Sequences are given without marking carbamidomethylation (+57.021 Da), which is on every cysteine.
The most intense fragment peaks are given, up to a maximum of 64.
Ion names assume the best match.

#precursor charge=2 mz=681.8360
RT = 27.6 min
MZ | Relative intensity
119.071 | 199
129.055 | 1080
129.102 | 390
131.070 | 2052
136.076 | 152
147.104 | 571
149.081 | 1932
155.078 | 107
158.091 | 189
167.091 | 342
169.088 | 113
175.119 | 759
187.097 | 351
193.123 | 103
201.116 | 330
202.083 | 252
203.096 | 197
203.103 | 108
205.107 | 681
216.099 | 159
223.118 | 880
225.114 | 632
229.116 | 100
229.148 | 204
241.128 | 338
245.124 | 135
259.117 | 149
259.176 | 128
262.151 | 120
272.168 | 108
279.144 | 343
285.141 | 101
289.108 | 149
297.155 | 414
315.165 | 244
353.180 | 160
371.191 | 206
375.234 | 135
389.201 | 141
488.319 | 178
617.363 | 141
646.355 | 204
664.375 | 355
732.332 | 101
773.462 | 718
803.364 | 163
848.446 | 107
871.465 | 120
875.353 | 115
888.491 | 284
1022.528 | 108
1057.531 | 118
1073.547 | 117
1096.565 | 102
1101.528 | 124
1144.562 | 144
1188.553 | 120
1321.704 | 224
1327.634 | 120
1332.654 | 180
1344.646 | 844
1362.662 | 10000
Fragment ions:
175.119,y1 +R
262.151,y2 +S
375.234,y3 +L
488.319,y4 +I
617.363,y5 +E
773.462,y6 +R
888.491,y7 +D
202.083,b2 +SN
875.353,b8
1101.528,b10 +IL
1188.553,b11 +S
158.091,y1-17
245.124,y2-17
871.465,y7-17
1057.531,y9-17
1144.562,y10-17
1362.662,precursor
ID: SNSGEDREILSR
Assignment confidence: probable
Alternative assignments: none
PTMs: none; Molecular formula: C53H91N19O23; Mass error: +2.9 ppm; Intensity explained: 46%; Cleavages seen: 8 of 11; Protein: Spatacsin C-terminal domain-containing protein (LOC112288036, A0A2K1JYX4); Protein positions: 2762-2773; Precursor neutral mass: 1361.657 Da; Order not shown by the fragments: S1-N2, S3-E5

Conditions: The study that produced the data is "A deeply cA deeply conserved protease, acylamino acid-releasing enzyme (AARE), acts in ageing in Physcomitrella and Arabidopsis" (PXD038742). The sample: organism: Physcomitrella patens. The proteins had been digested by trypsin. MS used: Q Exactive.